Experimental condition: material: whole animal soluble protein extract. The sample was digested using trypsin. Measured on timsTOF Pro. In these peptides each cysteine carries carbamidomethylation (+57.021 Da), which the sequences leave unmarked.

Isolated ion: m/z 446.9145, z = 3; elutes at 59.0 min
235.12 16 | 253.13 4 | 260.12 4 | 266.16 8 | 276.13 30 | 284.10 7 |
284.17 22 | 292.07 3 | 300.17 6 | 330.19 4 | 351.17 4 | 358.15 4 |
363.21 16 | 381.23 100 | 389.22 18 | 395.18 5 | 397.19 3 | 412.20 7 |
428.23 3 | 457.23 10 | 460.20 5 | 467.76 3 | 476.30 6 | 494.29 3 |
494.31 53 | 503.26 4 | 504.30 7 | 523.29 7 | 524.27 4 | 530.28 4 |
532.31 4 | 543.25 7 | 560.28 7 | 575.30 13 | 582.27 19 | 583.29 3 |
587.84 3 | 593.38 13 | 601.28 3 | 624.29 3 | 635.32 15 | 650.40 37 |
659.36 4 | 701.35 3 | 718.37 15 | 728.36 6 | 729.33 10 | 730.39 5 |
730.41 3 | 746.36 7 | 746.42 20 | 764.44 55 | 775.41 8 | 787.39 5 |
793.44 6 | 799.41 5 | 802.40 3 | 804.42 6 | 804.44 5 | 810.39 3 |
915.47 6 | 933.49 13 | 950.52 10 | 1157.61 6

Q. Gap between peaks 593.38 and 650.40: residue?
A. The distance between the peaks is 57.02, which fits the residue mass of glycine (G), 57.02.

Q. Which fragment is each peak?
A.
* 284.17 = y2
* 381.23 = y3
* 494.31 = y4
* 593.38 = y5
* 650.40 = y6
* 764.44 = y7
* 950.52 = y8
* 532.31 = y9²⁺
* 276.13 = b2
* 389.22 = b3
* 575.30 = b4
* 746.36 = b6
* 266.16 = y2-H2O
* 363.21 = y3-H2O
* 476.30 = y4-H2O
* 933.49 = y8-NH3
* 729.33 = b6-NH3
* 718.37 = a6
* 235.12 = internal PH
* 300.17 = internal LW
* 358.15 = internal WNG
* 428.23 = internal QLW

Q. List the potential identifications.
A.
* FQLWNGVLPHK [confident]

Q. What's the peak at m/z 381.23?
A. At m/z 381.23 the ion is y3, which denotes the last 3 residues (PHK), charge 1+.

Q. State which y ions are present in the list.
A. y2, y3, y4, y5, y6, y7, y8 and y9.

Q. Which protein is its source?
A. Large ribosomal subunit protein eL6 (EDS130_LOCUS16044, A0A814IG62, Adineta ricciae), residues 309 to 319; it is shared, with other genes numbering 11.

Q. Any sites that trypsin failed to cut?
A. Missed cleavages: none.